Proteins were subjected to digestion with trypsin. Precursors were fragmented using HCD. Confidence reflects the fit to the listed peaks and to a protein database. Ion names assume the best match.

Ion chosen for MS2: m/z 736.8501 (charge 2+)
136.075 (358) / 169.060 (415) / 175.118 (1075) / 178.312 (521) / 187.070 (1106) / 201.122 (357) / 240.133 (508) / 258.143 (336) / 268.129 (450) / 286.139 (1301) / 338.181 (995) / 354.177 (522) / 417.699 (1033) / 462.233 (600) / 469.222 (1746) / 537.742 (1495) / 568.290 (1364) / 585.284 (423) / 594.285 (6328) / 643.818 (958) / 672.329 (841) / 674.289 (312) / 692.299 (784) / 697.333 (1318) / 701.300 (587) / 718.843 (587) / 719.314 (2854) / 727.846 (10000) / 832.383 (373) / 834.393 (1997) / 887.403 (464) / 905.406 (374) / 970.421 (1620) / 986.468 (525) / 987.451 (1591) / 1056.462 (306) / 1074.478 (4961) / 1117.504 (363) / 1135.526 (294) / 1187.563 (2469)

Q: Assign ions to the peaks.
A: y1 = 175.118; y2 = 338.181; y3 = 469.222; y4 = 568.290; y5 = 697.333; y6 = 834.393; y6 2+ = 417.699; y7 = 987.451; y8 = 1074.478; y8 2+ = 537.742; y9 = 1187.563; y9 2+ = 594.285; y10 2+ = 643.818; y11 2+ = 672.329; b2 = 187.070; b3 = 286.139; b8 = 905.406; b10 = 1135.526; y7-NH3 = 970.421; y8-H2O = 1056.462; y9-H2O 2+ = 585.284; b2-H2O = 169.060; b3-H2O = 268.129; b8-H2O = 887.403; b9-H2O = 986.468; b10-H2O = 1117.504; a3 = 258.143; p-H2O 2+ = 727.846; int LS = 201.122; int LSH(ox) = 354.177; immonium Y = 136.075

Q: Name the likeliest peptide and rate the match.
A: EGVLSH(ox)HEVMYR
Confidence: 0.99

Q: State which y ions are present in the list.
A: y1, y2, y3, y4, y5, y6, y7, y8, y9, y10 and y11.